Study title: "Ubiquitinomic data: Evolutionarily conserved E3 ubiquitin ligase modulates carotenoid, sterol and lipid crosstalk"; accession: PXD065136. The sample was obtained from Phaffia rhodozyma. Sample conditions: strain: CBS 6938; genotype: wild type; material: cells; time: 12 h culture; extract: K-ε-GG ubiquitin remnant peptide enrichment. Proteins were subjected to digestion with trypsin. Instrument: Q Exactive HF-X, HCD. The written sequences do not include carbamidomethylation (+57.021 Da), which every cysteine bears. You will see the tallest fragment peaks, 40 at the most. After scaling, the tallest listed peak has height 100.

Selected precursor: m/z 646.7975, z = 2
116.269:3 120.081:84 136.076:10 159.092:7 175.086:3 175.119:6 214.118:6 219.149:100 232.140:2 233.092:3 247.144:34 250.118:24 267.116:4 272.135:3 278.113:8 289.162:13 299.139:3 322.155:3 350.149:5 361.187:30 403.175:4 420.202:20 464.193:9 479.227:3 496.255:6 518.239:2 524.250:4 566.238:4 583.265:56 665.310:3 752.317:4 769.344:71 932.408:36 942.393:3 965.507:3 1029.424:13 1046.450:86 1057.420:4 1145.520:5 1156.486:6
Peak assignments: 219.149 is a2 | 1046.450 is y8 | 120.081 is immonium F | 769.344 is y6 | 583.265 is y5 | 932.408 is y7 | 247.144 is b2 | 361.187 is b3 | 250.118 is internal NY-CO | 420.202 is y4 | 289.162 is y3 | 1029.424 is y8-NH3 | 136.076 is immonium Y | 464.193 is internal NYW | 278.113 is internal NY | 159.092 is immonium W | 496.255 is a4 | 175.119 is y1 | 214.118 is internal VN | 1145.520 is y9 | 350.149 is internal YW | 403.175 is y4-NH3 | 566.238 is y5-NH3 | 752.317 is y6-NH3 | 524.250 is b4 | 322.155 is internal YW-CO | 272.135 is y3-NH3 | 232.140 is y2
Hits:
- FVNYWYMGGR 99%
Mods: none
Protein: Mitochondrial pyruvate carrier (A0A0F7SFE7)
Location: 94-103
Taxon: Phaffia rhodozyma
Order not shown by the fragments: none